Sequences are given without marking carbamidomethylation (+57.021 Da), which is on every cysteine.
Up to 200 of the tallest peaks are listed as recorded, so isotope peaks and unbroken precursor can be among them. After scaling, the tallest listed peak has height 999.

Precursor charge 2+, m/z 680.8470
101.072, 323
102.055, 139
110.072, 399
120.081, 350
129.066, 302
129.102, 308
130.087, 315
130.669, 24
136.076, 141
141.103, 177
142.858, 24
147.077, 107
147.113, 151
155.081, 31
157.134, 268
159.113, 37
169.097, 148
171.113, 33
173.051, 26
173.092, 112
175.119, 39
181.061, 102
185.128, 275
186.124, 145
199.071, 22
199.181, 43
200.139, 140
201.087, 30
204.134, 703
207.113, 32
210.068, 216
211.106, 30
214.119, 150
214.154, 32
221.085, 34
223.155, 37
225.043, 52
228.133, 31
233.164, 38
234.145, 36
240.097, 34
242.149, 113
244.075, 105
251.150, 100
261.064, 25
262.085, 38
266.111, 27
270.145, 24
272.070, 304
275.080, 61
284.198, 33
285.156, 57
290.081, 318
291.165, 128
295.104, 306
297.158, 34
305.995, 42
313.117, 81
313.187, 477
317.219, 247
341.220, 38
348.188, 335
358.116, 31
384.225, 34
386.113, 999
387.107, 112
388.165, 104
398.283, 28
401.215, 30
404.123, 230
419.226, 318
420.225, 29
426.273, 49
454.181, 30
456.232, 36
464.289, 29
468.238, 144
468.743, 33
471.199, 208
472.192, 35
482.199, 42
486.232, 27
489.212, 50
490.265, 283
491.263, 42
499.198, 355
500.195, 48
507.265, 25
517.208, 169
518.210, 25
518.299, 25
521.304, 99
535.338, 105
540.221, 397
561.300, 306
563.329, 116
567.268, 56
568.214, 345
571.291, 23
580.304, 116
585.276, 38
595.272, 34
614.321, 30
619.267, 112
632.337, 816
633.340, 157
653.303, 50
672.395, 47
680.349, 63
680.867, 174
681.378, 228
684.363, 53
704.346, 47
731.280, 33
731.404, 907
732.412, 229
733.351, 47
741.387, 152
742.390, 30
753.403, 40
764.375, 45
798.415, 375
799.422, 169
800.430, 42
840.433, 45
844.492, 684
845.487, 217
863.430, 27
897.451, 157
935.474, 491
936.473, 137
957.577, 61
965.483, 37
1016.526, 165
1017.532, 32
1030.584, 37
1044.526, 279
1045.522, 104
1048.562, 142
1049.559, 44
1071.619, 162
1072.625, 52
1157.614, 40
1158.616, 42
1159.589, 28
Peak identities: y1 147.113; y2 204.134; y3 291.165; y4 348.188; y5 419.226; y6 490.265; y7 561.300; y8 632.337; y9 731.404; y10 844.492; y11 957.577; y12 1071.619; b2 290.081; b3 404.123; b4 517.208; y1-H2O 129.102; y1-NH3 130.087; y2-H2O 186.124; y5-H2O 401.215; y8-H2O 614.321; b2-H2O 272.070; b3-H2O 386.113; b4-H2O 499.198; a1 102.055; a2 262.085; a4 489.212; internal-AG-CO 101.072; internal-AG 129.066; internal-VA 171.113; internal-NL-CO 200.139; internal-AAA 214.119; internal-NL 228.133; internal-VAA 242.149; internal-CN 275.080; internal-LVA 284.198; internal-AAAA 285.156; internal-VAAA 313.187; internal-NLL 341.220; internal-CNL 388.165; y5 isotope 420.225; b4 isotope 518.210; y8 isotope 633.340; y9 isotope 732.412; y12 isotope 1072.625
ID: ECNLLVAAAAGSGK, probability 99%
Monoisotopic mass: 1359.6816 Da; Mass error: -1.6 ppm; Backbone bonds with an ion: 12 of 13; Protein match: ATP-dependent helicase/nuclease subunit A (addA, Q18AN9); Residues: 18-31; Organism: Clostridioides difficile; Neutral mass: 1359.679 Da; Order not shown by the fragments: E1-C2

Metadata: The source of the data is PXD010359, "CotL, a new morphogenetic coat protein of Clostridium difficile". Sample species: Clostridioides difficile 630. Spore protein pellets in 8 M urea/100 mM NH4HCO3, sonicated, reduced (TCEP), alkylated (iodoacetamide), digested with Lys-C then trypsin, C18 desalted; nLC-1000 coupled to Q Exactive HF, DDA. Proteolysis: trypsin. Mass spectrometer: Q Exactive HF. Fragmentation method: HCD.